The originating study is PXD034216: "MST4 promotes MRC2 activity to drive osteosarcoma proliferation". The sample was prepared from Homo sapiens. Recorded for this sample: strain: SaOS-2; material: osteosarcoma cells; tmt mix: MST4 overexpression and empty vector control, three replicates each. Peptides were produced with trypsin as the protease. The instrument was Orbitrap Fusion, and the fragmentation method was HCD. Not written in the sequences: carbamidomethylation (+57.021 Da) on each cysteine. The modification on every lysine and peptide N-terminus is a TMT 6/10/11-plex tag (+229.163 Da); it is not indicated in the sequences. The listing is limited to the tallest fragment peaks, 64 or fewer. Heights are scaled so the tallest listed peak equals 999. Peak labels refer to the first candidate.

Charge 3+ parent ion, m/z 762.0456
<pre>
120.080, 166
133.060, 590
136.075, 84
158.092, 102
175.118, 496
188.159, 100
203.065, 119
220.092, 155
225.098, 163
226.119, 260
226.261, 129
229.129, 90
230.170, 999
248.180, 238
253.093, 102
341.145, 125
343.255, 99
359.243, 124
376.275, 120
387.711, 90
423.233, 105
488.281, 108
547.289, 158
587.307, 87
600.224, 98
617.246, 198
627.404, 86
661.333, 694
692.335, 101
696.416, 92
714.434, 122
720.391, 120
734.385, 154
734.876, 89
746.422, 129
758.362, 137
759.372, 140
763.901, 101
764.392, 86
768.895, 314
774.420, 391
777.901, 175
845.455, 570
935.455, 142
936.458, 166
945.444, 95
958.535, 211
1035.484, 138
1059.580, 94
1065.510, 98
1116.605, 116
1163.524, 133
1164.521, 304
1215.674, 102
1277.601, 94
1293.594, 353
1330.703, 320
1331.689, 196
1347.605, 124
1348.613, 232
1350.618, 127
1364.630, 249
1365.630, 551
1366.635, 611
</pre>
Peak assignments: 133.060 y1+ +N; 220.092 y2+ +S; 617.246 y6+; 547.289 b3+ +TSE; 661.333 b4+ +N; 774.420 b5+ +L; 845.455 b6+ +A; 958.535 b7+ +L; 1059.580 b8+ +T; 1116.605 b9+ +G; 1215.674 b10+ +V; 1330.703 b11+ +D; 734.385 b12++ +H; 777.901 b13++ +S; 203.065 y2-NH3+; 600.224 y6-NH3+; 768.895 b13-H2O++; 746.422 a5+; 341.145 internal-PQD; 230.170 cleaved tag
Candidates:
- TSENLALTGVDHSLPQDGSN | very high
PTMs: only the fixed ones; Precursor mass error: -1.4 ppm; Share of listed intensity explained: 44%; Taxon: Homo sapiens; Residues whose order the peaks leave open: T1-E3, P15-G18